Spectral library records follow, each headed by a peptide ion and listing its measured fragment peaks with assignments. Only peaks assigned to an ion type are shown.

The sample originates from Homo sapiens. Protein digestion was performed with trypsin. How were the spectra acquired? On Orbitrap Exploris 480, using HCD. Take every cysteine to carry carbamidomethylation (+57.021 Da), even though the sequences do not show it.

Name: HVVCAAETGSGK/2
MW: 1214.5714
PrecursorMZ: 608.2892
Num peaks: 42
110.07 65 H immonium
129.10 12 y1-H2O
130.09 5 y1-NH3
133.04 2 C(cam) immonium
147.11 7 y1
186.12 5 y2-H2O
201.08 1 int. AE
204.13 10 y2
209.14 100 a2
232.07 2 int. CA
237.13 68 b2
260.10 2 int. VC
272.12 1 int. AAE
291.16 6 y3
303.11 3 int. CAA
318.19 19 b3-H2O
330.17 1 y4-H2O
331.14 3 int. VCA
336.20 8 b3
348.19 12 y4
402.18 3 int. VCAA
425.69 2 b8-H2O 2+
431.22 3 y5-H2O
432.15 3 int. CAAE
449.23 21 y5
496.23 2 b4
560.26 4 y6-H2O
567.27 4 b5
578.28 9 y6
599.28 3 precursor-H2O 2+
638.30 5 b6
649.31 10 y7
720.35 10 y8
767.35 5 b7
862.36 2 y9-H2O
868.39 2 b8
880.38 22 y9
925.41 2 b9
961.44 6 y10-H2O
979.45 62 y10
1060.50 2 y11-H2O
1078.52 13 y11
Confidence in the match: 0.99

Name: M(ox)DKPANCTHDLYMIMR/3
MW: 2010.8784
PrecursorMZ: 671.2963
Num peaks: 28
110.07 85 H immonium
136.07 10 Y immonium
141.10 12 int. PA-CO
169.10 14 int. PA
175.12 46 y1
199.07 18 b2-CH4SO
244.13 18 int. DK
253.09 10 int. HD
263.07 31 b2
283.14 19 int. PAN
306.16 12 y2
391.16 9 b3
419.24 14 y3
539.76 18 y8 2+
550.28 24 y4
593.73 18 b10 2+
650.28 11 b11 2+
713.34 49 y5
727.32 21 y11 2+
762.84 22 y12 2+
763.34 24 y12 2+ iso1
802.85 10 y13-NH3 2+
811.36 100 y13 2+
826.43 55 y6
875.41 10 y14 2+
941.45 78 y7
1078.51 43 y8
1179.56 23 y9
Confidence in the match: 0.99

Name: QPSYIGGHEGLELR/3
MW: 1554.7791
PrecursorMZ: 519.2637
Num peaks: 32
110.07 100 H immonium
136.07 63 Y immonium
158.09 9 y1-NH3
175.12 39 y1
208.11 22 b2-H2O
209.09 25 b2-NH3
223.11 60 int. SY-CO
251.10 14 int. SY
252.11 19 int. GGH
288.20 50 y2
296.12 10 b3-NH3
324.13 11 int. GHE
381.15 9 int. GGHE
411.70 17 b8-H2O 2+
417.24 8 y3
427.23 31 y7 2+
455.74 15 y8 2+
475.24 8 y9-H2O 2+
476.21 11 b4
484.25 59 y9 2+
504.73 13 b10-H2O 2+
513.26 27 precursor-H2O 3+
513.59 29 precursor-H2O 3+ iso1
540.79 37 y10 2+
587.35 75 y5
665.83 9 y12 2+
685.33 44 b7-H2O
698.38 9 y6-H2O
716.39 71 y6
853.45 8 y7
967.49 30 y9
1080.57 8 y10
Confidence in the match: 0.99

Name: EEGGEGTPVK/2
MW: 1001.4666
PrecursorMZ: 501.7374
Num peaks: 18
129.10 100 y1-H2O
130.09 38 y1-NH3
147.11 89 y1
231.10 34 a2
241.08 51 b2-H2O
244.09 23 int. EGG
246.18 12 y2
259.09 12 b2
298.10 20 b3-H2O
343.23 82 y3
355.12 11 b4-H2O
444.28 33 y4
483.29 21 y5-H2O
612.33 11 y6-H2O
630.34 13 y6
687.36 14 y7
726.38 10 y8-H2O
744.38 63 y8
Confidence in the match: 0.99

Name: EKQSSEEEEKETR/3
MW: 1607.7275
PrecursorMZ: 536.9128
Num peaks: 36
147.08 11 int. SS-CO
157.06 10 int. SS-H2O
175.07 10 int. SS
175.12 21 y1
199.07 16 int. SE-H2O
217.08 10 int. SE
240.13 100 b2-H2O
259.09 11 int. EE
267.15 15 y4 2+
276.17 63 y2
322.67 19 y5-H2O 2+
368.19 14 b3-H2O
386.20 16 b3
387.19 22 y3-H2O
405.21 41 y3
432.17 9 int. QSSE
451.71 16 y7-H2O 2+
460.72 29 y7 2+
493.90 21 y12 3+
516.24 20 y8-H2O 2+
525.24 37 y8 2+
530.91 36 precursor-H2O 3+
533.30 50 y4
568.75 42 y9 2+
612.27 96 y10 2+
658.29 10 b11-H2O 2+
658.79 19 b11-NH3 2+
662.35 39 y5
667.29 44 b11 2+
667.79 97 y11-NH3 2+
676.30 21 y11 2+
773.37 10 y6-H2O
791.38 36 y6
920.43 29 y7
1049.48 16 y8
1223.56 14 y10
Confidence in the match: 0.99